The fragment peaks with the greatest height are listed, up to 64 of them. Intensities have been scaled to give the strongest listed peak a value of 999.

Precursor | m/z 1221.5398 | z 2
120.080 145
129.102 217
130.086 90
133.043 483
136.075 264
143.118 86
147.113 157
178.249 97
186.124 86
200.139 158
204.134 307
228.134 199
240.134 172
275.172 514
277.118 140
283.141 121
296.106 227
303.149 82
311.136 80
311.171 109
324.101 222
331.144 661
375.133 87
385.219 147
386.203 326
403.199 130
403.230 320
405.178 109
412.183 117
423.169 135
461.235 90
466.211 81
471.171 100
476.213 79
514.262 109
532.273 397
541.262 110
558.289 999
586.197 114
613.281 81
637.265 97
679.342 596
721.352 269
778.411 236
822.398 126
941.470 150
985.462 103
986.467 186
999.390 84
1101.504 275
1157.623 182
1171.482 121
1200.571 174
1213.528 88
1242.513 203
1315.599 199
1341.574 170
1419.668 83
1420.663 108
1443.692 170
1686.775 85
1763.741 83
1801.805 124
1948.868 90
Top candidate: GLC[+57.0215]YFDNEKDVC[+57.0215]YVFEQAGK
Match confidence: 99%
Close rivals: none close
Modified residues: carbamidomethylation on C3 and carbamidomethylation on C12; Elemental formula: C108H156N26O35S2; Monoisotopic mass: 2441.0668 Da; Precursor error: -0.7 ppm; Share of listed intensity explained: 68%; Bond coverage: 16 of 19; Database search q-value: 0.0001; Measured neutral mass: 2441.065 Da; Order taken from the database: G1-C3, N7-E8
Assigned peaks:
- 331.144: b3
- 679.342: y6
- 275.172: y3
- 133.043: immonium C(cam)
- 532.273: y5
- 386.203: y4-NH3
- 403.230: y4
- 204.134: y2
- 1101.504: y9
- 136.075: immonium Y
- 778.411: y7
- 296.106: internal C[+57.0215]Y-CO
- 324.101: internal C[+57.0215]Y
- 129.102: y1-H2O
- 1242.513: b10
- 1315.599: y11
- 1200.571: y10
- 1443.692: y12
- 1341.574: b11
- 147.113: y1
- 941.470: y8
- 385.219: y4-H2O
- 120.080: immonium F
- 277.118: internal FE
- 423.169: internal VC[+57.0215]Y
- 1801.805: y15
- 586.197: internal C[+57.0215]YFD
- 514.262: y5-H2O
- 405.178: internal FEQ
- 471.171: internal C[+57.0215]YF
- 1948.868: y16
- 130.086: y1-NH3
- 375.133: internal DVC[+57.0215]
- 143.118: a2
- 186.124: y2-H2O
- 1686.775: y14
- 999.390: b8
- 1763.741: b14
- 303.149: a3
- 311.136: internal YF
- 476.213: internal FEQA
Another precursor seems to contribute: NLTNSSSFGLGYNVYTYPANEK (2+, m/z 1220.07): b2 228.134, y4 461.235, y5 558.289, y6 721.352, y7 822.398, y8 985.462

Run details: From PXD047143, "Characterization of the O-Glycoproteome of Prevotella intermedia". The specimen is from Prevotella intermedia ATCC 25611 = DSM 20706. Conditions of this sample: strain: ATCC 25611. Proteins were proteolysed with trypsin. Analysis was carried out on Orbitrap Fusion Lumos.